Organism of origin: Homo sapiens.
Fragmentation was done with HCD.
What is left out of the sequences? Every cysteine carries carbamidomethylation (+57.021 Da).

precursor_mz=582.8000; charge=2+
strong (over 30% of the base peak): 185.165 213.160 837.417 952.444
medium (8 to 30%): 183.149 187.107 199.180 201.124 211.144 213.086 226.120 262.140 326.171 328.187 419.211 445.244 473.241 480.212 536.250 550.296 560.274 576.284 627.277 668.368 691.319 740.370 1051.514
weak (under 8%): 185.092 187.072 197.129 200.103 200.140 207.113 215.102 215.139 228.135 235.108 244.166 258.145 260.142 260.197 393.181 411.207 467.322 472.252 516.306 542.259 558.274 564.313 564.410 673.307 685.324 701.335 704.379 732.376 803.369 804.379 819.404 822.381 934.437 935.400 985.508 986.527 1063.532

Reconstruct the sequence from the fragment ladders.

Given a precursor m/z of 582.8000 and a charge of 2+, the neutral mass equals 1163.585 Da.

y series, reading in from the C-terminus, initial value water plus a proton (19.018):
y2 262.140: +243.122 = a mass that would fit D + K, or R + S
y3 393.181: +131.041 = M
y4 480.212: +87.031 = S
y5 627.277: +147.065 = F
y6 740.370: +113.093 = L/I
y7 837.417: +97.047 = P
y8 952.444: +115.027 = D
y9 1051.514: +99.070 = V
MH+ minus the last y ion: 113.08 = L/I

The b series is read from the N-terminus and starts from a proton (1.007):
b2 213.160: +212.153 = a mass that would fit L/I + V
b3 328.187: +115.027 = D

These steps get as far as LVDPLFSM<243.122>, leaving the gaps open. L = Leu or Ile.

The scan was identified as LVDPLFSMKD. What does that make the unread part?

- KD: calculated 243.122, observed 243.122
The whole peptide comes to 1163.590 Da, against 1163.585 measured.

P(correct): 0.99
Ion assignments:
ion	m/z
int PL-CO	183.149
int DP-CO	185.092
a2	185.165
int VD-CO	187.107
int FS-CO	207.113
int PL	211.144
int DP	213.086
b2	213.160
int VD	215.102
int FS	235.108
int MK	260.142
y2	262.140
int DPL	326.171
b3	328.187
y3	393.181
y7++	419.211
int PLFS	445.244
int DPLF	473.241
y4	480.212
int PLFSM	576.284
y5	627.277
int PLFSMK	704.379
y6	740.370
y7-H2O	819.404
y7	837.417
y8-H2O	934.437
y8	952.444
y9	1051.514